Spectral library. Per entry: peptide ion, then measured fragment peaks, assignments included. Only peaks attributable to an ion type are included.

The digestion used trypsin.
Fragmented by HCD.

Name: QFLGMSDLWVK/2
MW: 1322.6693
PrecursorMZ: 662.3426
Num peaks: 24
120.0814 100 immonium F
129.1030 53 y1-H2O
130.0872 33 y1-NH3
147.1132 73 y1
159.0925 62 immonium W
185.0573 17 internal SD-H2O
203.0679 24 internal SD
246.1823 63 y2
248.1402 85 a2
258.1246 43 b2-H2O
276.1355 33 b2
316.1522 19 internal SDL
372.1947 40 b3-NH3
389.2213 16 b3
429.2166 31 b4-NH3
432.2628 34 y3
545.3459 26 y4
653.3404 17 prec-H2O++
747.3992 46 y6
761.3350 33 b7-H2O
874.4181 28 b8-H2O
878.4493 18 y7
935.4673 81 y8
1048.5496 49 y9
Probability correct: 99%

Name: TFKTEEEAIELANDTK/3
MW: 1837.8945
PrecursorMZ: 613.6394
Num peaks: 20
120.0814 28 immonium F
129.1028 93 y1-H2O
130.0869 21 y1-NH3
147.1136 41 y1
215.1402 30 internal IE-CO
221.1294 46 a2
243.1351 24 internal IE
248.1617 59 y2
363.1889 25 y3
433.1987 19 b7++
477.2317 41 y4
548.2699 93 y5
661.3544 87 y6
736.3490 19 b6
772.3878 35 y7-H2O
790.3976 100 y7
865.3954 33 b7
903.4835 20 y8
918.4275 20 b8-H2O
936.4352 65 b8
Probability correct: 99%